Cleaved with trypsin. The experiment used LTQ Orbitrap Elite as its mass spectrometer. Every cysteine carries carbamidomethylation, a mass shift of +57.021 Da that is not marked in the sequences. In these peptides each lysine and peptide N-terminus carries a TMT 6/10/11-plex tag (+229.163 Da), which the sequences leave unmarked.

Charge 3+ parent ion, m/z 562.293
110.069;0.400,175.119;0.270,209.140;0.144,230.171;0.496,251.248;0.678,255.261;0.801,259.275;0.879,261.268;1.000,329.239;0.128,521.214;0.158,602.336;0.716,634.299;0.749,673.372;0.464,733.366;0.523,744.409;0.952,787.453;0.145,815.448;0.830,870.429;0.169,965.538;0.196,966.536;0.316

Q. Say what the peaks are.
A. y1 +R at 175.119, y4 +CAD at 521.214, y5 +L at 634.299, y6 +V at 733.366, y7 +H at 870.429, b1 +V at 329.239, b4 +TGD at 602.336, b5 +A at 673.372, b6 +A at 744.409, b7 +A at 815.448, a7 at 787.453, tag ion at 230.171

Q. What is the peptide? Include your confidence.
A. VTGDAAAHVLCADR
Est. probability: 99%

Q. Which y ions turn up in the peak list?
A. y1, y4, y5, y6 and y7.

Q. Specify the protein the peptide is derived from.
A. C-type lectin domain-containing protein (MGAL_10B092243A, A0A8B6CV91), residues 42 to 55.

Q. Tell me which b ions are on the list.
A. b1, b4, b5, b6 and b7.

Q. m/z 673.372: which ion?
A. At m/z 673.372 the ion is b5, which denotes the first 5 residues (VTGDA), charge 1+.